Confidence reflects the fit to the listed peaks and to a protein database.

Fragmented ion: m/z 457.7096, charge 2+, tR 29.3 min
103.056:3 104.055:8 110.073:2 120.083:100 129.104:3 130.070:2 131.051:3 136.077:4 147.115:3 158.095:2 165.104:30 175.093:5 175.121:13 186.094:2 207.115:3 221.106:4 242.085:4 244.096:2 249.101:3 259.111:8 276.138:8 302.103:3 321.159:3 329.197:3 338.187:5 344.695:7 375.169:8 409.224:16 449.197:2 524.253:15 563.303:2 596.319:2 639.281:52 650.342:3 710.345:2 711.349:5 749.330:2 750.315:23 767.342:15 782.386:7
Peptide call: FQDDAYR
Estimated confidence: 0.99
Modifications: none
Precursor mass error: +12.7 ppm
Explained intensity: 73%
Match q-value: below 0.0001
Order taken from the database: none
Identified fragments: imm F at 120.083, imm Y at 136.077, y1-NH3+ at 158.095, y1+ at 175.121, internal QD at 244.096, b2-NH3+ at 259.111, b2+ at 276.138, internal DDA at 302.103, y2-NH3+ at 321.159, y2+ at 338.187, y6-H2O++ at 375.169, y3+ at 409.224, p-NH3++ at 449.197, y4+ at 524.253, y5+ at 639.281, y6-H2O+ at 749.330, y6-NH3+ at 750.315, y6+ at 767.342

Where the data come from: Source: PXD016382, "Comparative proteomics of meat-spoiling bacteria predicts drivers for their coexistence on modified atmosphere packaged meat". Conditions of this sample: material: bacterial cells; medium: meat simulation medium; time: exponential growth phase. The sample was digested using trypsin. Fragmentation: HCD; instrument: Q Exactive HF-X.